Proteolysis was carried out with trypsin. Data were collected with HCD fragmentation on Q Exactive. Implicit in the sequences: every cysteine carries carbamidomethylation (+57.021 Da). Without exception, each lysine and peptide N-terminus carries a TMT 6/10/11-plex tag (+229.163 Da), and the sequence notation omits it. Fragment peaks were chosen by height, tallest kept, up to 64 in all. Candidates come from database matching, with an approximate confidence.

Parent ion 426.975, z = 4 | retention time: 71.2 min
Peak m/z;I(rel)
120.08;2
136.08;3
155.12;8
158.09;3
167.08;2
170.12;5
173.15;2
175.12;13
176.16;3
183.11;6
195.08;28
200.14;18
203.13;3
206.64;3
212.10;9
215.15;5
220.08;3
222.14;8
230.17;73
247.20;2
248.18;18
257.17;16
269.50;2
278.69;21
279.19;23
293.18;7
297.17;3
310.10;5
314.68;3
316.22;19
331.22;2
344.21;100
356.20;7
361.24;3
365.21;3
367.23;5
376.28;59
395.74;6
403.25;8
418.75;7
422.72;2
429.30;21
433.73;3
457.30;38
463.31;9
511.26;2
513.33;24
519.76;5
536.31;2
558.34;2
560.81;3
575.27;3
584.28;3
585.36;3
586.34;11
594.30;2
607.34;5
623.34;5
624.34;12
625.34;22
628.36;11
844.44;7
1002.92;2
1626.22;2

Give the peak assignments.
376.28 y1 +K, 513.33 y2 +H, 257.17 y2 2+, 628.36 y3 +D, 314.68 y3 2+, 365.21 y4 2+ +T, 844.44 y5 +D, 422.72 y5 2+, 344.21 b1 +N, 457.30 b2 +I, 586.34 b3 +E, 356.20 y4-H2O 2+, 316.22 a1, 429.30 a2, 558.34 a3, 230.17 intact tag

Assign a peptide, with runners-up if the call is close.
NIEQM[+15.9949]DTDHK
ID confidence: 0.90
Other candidates: none

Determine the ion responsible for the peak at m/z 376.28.
Ion: y1. m/z: 376.28. Corresponds to the last residue (K), charge 1+.

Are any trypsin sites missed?
None were missed.

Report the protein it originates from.
Thyroid receptor-interacting protein 11 (TRIP11, Q15643), residues 781 to 790.

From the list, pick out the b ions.
b1, b2 and b3.